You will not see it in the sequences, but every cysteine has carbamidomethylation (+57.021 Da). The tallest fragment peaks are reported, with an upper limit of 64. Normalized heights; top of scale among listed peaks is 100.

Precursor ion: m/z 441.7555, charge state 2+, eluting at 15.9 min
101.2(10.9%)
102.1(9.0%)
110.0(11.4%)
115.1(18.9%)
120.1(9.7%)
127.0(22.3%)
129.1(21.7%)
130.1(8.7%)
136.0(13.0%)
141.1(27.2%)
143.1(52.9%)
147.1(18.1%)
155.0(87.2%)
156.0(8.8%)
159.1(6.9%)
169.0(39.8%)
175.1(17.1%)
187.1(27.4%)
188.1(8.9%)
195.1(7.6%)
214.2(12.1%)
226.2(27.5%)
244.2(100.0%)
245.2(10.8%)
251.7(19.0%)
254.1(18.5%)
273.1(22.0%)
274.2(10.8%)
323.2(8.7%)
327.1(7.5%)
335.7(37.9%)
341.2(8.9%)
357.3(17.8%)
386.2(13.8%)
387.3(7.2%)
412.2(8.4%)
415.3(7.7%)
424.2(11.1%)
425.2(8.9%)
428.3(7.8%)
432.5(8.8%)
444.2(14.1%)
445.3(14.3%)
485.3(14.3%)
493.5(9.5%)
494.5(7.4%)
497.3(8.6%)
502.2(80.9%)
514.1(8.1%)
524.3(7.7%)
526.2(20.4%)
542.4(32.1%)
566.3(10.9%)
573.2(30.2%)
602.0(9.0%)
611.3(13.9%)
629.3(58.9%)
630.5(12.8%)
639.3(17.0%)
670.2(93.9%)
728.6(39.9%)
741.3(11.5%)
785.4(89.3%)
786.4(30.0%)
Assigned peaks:
147.1 y1
244.2 y2
357.3 y3
485.3 y4
542.4 y5
629.3 y6
728.6 y7
785.4 y8
155.0 b2
254.1 b3
341.2 b4
526.2 b6
639.3 b7
129.1 y1-H2O
524.3 y5-H2O
323.2 b4-H2O
127.0 a2
226.2 a3 or y2-H2O
630.5 y6 M+1
786.4 y8 M+1
Rank 1: PGVSGQLPK
Match probability: 99%
Competing matches: none
Molecular formula: C39H67N11O12
Precursor mass error: -0.7 ppm
Matched intensity: 45%
Cleavages seen: 8 of 8
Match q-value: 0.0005
From protein: Zinc finger and BTB domain-containing protein 21 (ZBTB21, Q9ULJ3)
Location: 256-264

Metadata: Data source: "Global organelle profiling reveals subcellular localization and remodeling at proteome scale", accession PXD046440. Organisms in this study: Homo sapiens and Human coronavirus OC43. Sample conditions: strain: HEK293; material: cells. Digestion: trypsin. Instrument: Orbitrap Fusion Lumos, HCD. MS2 resolution: low (0.5 m/z tolerance).